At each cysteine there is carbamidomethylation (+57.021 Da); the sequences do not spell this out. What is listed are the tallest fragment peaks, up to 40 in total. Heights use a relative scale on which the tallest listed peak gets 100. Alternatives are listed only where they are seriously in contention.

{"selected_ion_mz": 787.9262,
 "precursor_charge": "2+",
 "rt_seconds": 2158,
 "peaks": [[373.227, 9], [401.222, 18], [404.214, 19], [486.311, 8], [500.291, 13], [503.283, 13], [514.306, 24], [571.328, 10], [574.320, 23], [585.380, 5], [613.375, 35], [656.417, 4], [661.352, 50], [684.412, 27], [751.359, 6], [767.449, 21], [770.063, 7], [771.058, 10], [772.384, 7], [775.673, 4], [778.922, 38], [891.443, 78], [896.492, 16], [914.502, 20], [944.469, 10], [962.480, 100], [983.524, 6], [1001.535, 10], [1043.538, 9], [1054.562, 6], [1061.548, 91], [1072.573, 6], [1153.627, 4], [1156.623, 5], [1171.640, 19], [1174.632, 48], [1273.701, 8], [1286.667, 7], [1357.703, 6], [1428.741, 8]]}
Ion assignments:
373.227	a4
401.222	b4
404.214	y4
486.311	a5
503.283	y5
514.306	b5
574.320	y6
585.380	a6
613.375	b6
656.417	a7
661.352	y7
684.412	b7
767.449	b8-H2O
772.384	y8-H2O
778.922	precursor-H2O²⁺
891.443	y9
896.492	b9-H2O
914.502	b9
944.469	y10-H2O
962.480	y10
983.524	b10-H2O
1001.535	b10
1043.538	y11-H2O
1054.562	b11-H2O
1061.548	y11
1072.573	b11
1153.627	b12-H2O
1156.623	y12-H2O
1171.640	b12
1174.632	y12
1273.701	y13
1286.667	b13
1357.703	b14
1428.741	b15
Proposed peptide: IGMVIVATESAVDAAK [99%]
Modifications: none | Chemical formula: C68H119N17O23S | Error: -0.4 ppm | Measured neutral mass: 1573.838 Da | Order not fixed by the main ion series: I1-M3, T8-E9

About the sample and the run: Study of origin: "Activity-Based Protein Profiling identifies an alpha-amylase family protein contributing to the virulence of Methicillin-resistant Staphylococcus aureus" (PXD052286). The origin of the sample is Staphylococcus aureus. Sample details: strain: USA300 JE2; material: cells; medium: tryptic soy agar with 100 mM MgCl2; time: 24 h growth; extract: streptavidin enrichment of probe-labelled proteins. enzyme=trypsin. Fragmentation was carried out by CID, with LTQ Orbitrap as the instrument.